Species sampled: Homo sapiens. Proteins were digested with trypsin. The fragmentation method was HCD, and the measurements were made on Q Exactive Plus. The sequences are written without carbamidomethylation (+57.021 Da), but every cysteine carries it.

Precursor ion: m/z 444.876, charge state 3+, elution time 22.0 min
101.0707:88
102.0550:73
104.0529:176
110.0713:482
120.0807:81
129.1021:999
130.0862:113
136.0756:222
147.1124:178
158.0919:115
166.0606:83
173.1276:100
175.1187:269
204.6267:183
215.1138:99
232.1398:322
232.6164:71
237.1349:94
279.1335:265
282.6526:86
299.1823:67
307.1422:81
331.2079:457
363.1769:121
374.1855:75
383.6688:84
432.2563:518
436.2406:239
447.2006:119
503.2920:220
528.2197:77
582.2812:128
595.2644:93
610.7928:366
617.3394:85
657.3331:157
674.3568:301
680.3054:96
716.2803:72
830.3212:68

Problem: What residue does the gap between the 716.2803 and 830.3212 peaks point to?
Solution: The gap comes to 114.0409. The residue that fits is asparagine (N), residue mass 114.0429.

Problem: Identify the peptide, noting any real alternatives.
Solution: M(ox)AAHTMGNATVGR
How sure: probable, 85%
Alternatives: MAAHTM(ox)GNATVGR (outside chance, 15%)

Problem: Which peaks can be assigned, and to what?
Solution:
175.1187,y1
232.1398,y2
331.2079,y3
432.2563,y4
503.2920,y5
617.3394,y6
674.3568,y7
528.2197,b5
716.2803,b7
830.3212,b8
158.0919,y1-NH3
215.1138,y2-NH3
657.3331,y7-NH3
363.1769,b4-CH4SO
595.2644,b6-CH4SO
104.0529,immonium M
110.0713,immonium H

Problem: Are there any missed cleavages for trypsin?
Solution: It has none.